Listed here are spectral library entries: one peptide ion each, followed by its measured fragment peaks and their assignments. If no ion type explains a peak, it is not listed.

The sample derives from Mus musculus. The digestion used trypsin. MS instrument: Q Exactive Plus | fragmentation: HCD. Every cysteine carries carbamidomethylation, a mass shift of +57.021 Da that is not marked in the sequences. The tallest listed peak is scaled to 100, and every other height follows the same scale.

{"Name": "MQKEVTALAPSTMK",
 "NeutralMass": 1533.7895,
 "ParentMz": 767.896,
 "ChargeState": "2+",
 "ions": {"129.102": [12, "y1-H2O"], "145.097": [11, "internal TA-CO"], "147.113": [9, "y1"], "173.092": [16, "internal TA"], "278.153": [5, "y2"], "286.176": [9, "internal TAL"], "379.198": [29, "y3"], "545.279": [7, "y5-H2O"], "563.285": [100, "y5"], "634.322": [85, "y6"], "747.406": [65, "y7"], "818.442": [35, "y8"], "919.489": [70, "y9"]}}
Confidence: fairly high, 90%

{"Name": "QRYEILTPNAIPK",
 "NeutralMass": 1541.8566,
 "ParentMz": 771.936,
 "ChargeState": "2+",
 "ions": {"129.102": [15, "y1-H2O"], "130.086": [3, "y1-NH3"], "136.076": [3, "Y immonium"], "147.113": [12, "y1"], "212.103": [15, "internal PN"], "226.155": [19, "y2-H2O"], "244.165": [100, "y2"], "283.140": [17, "internal PNA"], "357.249": [4, "y3"], "396.223": [3, "internal PNAI"], "577.275": [3, "b4"], "593.815": [8, "b10++"], "690.361": [4, "b5"], "803.440": [9, "b6"], "886.471": [5, "b7-H2O"], "904.487": [28, "b7"], "1115.586": [3, "b9"], "1158.627": [6, "a10"], "1186.621": [24, "b10"], "1271.710": [33, "a11"], "1282.683": [3, "b11-NH3"], "1299.704": [43, "b11"]}}
Confidence: high, 99%